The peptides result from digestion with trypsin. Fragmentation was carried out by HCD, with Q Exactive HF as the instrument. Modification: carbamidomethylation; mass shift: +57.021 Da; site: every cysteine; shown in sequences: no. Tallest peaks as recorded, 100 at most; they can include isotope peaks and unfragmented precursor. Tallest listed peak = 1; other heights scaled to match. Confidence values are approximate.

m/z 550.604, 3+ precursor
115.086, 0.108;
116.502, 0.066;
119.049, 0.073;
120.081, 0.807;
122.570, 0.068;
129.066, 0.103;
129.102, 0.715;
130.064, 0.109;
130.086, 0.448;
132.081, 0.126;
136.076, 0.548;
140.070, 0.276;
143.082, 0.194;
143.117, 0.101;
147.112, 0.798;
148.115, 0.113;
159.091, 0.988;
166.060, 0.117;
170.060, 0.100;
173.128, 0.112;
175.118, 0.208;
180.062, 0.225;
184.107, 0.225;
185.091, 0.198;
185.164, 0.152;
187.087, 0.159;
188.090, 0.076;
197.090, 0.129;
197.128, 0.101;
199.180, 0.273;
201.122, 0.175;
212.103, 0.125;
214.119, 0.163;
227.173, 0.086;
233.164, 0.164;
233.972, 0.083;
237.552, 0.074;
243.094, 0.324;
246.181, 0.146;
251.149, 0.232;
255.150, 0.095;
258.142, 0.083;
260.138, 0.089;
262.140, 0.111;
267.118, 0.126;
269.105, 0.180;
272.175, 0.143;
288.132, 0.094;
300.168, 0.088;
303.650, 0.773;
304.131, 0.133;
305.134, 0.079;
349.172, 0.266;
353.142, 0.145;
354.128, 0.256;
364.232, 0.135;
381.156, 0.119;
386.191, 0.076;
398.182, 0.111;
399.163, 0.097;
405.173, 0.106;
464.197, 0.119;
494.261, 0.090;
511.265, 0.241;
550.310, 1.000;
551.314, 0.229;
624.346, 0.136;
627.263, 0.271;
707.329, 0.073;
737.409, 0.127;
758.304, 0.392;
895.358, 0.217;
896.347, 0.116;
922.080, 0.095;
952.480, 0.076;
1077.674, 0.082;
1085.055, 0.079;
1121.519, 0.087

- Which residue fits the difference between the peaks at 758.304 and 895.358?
  Gap of 137.054 observed, consistent with residue mass 137.059 for histidine (H).

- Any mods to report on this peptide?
  No, there is none to report.

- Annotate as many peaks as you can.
  147.112  y1
262.140  y2
349.172  y3
464.197  y4
627.263  y5
758.304  y6
895.358  y7
1121.519  y9
129.102  y1-H2O
130.086  y1-NH3
122.570  y2-H2O++
212.103  b2-H2O
398.182  b3-H2O
399.163  b3-NH3
511.265  b4-H2O
624.346  b5-H2O
364.232  internal LLH
136.076  immonium Y
159.091  immonium W
148.115  y1 M+1

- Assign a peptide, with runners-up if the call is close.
  QTWLLLHMYDSDK
Est. probability: 99%